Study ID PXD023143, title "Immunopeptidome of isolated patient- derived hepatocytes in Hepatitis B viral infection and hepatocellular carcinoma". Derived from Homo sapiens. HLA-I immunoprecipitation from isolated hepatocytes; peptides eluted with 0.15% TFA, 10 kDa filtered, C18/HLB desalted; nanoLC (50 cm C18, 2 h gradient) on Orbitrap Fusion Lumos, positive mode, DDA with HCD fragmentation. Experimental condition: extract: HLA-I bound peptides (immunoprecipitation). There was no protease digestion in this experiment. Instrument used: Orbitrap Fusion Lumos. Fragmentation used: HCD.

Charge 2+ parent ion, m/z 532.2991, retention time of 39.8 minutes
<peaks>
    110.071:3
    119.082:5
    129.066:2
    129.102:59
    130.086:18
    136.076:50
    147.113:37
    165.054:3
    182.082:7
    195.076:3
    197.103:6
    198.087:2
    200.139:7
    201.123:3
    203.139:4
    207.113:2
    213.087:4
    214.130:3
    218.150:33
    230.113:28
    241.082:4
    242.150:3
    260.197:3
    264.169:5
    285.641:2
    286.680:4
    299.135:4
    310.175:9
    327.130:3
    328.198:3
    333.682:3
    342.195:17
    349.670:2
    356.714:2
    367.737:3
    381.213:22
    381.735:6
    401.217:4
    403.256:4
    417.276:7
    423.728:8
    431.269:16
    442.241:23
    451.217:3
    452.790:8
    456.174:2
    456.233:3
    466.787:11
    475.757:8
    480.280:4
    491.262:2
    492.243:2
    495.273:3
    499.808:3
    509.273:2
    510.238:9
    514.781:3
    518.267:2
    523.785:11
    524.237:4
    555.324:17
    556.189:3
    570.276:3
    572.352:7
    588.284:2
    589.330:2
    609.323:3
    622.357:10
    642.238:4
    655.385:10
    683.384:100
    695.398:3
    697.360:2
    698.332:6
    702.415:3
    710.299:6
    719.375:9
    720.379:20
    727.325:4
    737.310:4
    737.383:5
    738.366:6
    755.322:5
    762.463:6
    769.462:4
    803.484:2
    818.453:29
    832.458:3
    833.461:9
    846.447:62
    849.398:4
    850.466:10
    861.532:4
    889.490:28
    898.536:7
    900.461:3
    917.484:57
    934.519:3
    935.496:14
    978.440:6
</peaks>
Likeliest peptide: GRLDLQYAK (very strong)
Modified residues: none
Formula: C47H78N14O14
Mass error: +1.4 ppm
Share of listed intensity explained: 65%
Protein match: Plectin (PLEC, Q15149)
Residues: 732-740
Fragment assignments: 129.102 = y1-H2O, 130.086 = y1-NH3, 136.076 = Imm-Y, 147.113 = y1, 197.103 = b2-NH3, 200.139 = y2-H2O, 201.123 = y2-NH3, 214.130 = b2, 218.150 = y2, 242.150 = internal-LQ, 333.682 = b6-NH3 2+, 342.195 = b6 2+, 381.213 = y3, 423.728 = b7 2+, 442.241 = b4, 491.262 = y4-H2O, 492.243 = y4-NH3, 495.273 = y8-NH3 2+, 509.273 = y4, 523.785 = prec-NH3 2+, 555.324 = b5, 622.357 = y5, 655.385 = a6, 683.384 = b6, 719.375 = y6-H2O, 737.383 = y6, 818.453 = a7, 832.458 = y7-H2O, 846.447 = b7, 850.466 = y7, 889.490 = a8, 900.461 = b8-NH3, 917.484 = b8